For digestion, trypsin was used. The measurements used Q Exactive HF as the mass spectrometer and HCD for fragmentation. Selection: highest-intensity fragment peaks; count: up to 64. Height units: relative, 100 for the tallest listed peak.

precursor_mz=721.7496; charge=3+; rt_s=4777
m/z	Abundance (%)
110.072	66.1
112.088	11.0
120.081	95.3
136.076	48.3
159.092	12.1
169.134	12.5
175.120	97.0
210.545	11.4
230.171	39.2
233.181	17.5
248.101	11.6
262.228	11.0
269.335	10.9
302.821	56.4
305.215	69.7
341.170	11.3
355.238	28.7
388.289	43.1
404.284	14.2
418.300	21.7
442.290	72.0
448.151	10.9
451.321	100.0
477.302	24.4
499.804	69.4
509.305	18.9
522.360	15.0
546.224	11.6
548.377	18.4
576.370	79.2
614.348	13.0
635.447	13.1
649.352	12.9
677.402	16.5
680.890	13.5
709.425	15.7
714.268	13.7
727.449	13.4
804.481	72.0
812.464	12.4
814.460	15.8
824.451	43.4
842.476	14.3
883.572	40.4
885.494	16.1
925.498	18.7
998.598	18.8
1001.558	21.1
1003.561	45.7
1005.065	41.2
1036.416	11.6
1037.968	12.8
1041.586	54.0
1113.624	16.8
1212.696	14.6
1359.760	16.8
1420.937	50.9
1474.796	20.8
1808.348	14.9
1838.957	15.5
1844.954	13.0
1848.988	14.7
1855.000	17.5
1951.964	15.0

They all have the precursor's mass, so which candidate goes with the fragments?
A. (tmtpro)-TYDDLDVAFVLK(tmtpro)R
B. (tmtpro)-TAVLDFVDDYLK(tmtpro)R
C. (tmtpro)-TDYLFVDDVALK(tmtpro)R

B
Matched b and y ions by option: 1 for A, 12 for B and 1 for C.

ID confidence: secure
Annotation: 112.088 is Imm-R-NH3, 120.081 is Imm-F, 136.076 is Imm-Y, 175.120 is y1, 305.215 is tag ion, 442.290 is y4++, 477.302 is b2, 499.804 is y5++, 548.377 is a3, 576.370 is b3, 804.481 is b5, 883.572 is y4, 998.598 is y5, 1113.624 is y6, 1212.696 is y7, 1359.760 is y8, 1474.796 is y9